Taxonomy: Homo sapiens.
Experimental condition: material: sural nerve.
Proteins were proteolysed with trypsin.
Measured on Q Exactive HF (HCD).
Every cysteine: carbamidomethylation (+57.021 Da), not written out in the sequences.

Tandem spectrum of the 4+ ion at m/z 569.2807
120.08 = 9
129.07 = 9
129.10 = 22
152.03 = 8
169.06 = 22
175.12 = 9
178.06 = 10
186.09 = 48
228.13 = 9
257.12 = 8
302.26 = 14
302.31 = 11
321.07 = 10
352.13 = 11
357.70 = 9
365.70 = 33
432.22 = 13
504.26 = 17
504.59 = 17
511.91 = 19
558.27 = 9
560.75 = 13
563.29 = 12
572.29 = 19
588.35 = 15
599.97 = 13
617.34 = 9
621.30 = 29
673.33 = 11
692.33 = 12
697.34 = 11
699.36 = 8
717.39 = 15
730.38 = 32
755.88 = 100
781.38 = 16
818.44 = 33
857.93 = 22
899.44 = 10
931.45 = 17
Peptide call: GQAGVM[Oxidation]GFP[Oxidation]GPKGAAGEP[Oxidation]GKAGER, 40%
Precursor neutral mass: 2273.094 Da
Assignments:
| m/z | ion |
|---|---|
| 755.88 | y16^2 |
| 186.09 | b2 |
| 365.70 | y7^2 |
| 730.38 | y7 |
| 621.30 | y19^3 |
| 857.93 | y18^2 |
| 169.06 | b2-17 |
| 572.29 | y18^3 |
| 504.59 | y16^3 M+1 |
| 931.45 | y19^2 |
| 504.26 | y16^3 |
| 432.22 | y4 |
| 352.13 | M[Oxidation]GF internal |
| 673.33 | y21^3 |
| 899.44 | y19-64^2 |
| 617.34 | y6 |
| 228.13 | AGV internal |
| 129.07 | AG internal |
| 558.27 | y12^2 |
| 120.08 | Imm-F |
| 175.12 | y1 |
| 699.36 | y15^2 |
| 257.12 | b3 |